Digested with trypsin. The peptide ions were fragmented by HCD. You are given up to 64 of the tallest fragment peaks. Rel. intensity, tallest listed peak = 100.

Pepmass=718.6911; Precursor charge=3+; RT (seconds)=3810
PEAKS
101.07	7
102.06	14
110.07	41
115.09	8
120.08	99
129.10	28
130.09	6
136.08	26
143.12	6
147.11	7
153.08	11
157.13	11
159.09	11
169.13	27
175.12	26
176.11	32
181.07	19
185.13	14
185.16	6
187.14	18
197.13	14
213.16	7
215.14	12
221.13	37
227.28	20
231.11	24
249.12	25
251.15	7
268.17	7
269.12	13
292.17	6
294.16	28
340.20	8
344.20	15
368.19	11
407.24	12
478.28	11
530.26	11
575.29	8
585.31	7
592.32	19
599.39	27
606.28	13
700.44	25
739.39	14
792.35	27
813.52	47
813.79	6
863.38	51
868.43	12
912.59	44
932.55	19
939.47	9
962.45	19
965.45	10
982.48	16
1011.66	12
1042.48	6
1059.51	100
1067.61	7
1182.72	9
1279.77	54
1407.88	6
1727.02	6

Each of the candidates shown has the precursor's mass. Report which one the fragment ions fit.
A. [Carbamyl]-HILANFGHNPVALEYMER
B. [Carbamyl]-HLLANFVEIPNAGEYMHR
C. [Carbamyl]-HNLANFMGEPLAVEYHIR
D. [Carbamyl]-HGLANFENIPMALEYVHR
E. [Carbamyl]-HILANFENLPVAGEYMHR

Final answer: E, [Carbamyl]-HILANFENLPVAGEYMHR. Per candidate, the matched b and y ions number 7 for A, 10 for B, 2 for C, 2 for D and 15 for E.

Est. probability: 85%
Peaks accounted for: immonium E (102.06), immonium H (110.07), immonium F (120.08), immonium Y (136.08), a1 (153.08), LA-CO internal (157.13), PV-CO internal (169.13), y1 (175.12), b1 (181.07), LA internal (185.13), PV internal (197.13), PVA internal (268.17), b2 (294.16), b3 (407.24), b4 (478.28), y9 2+ (530.26), b5-NH3 (575.29), b5 (592.32), y4 (606.28), b6 (739.39), y6 (792.35), y7 (863.38), b7 (868.43), y8 (962.45), b8-NH3 (965.45), b8 (982.48), y9-NH3 (1042.48), y9 (1059.51)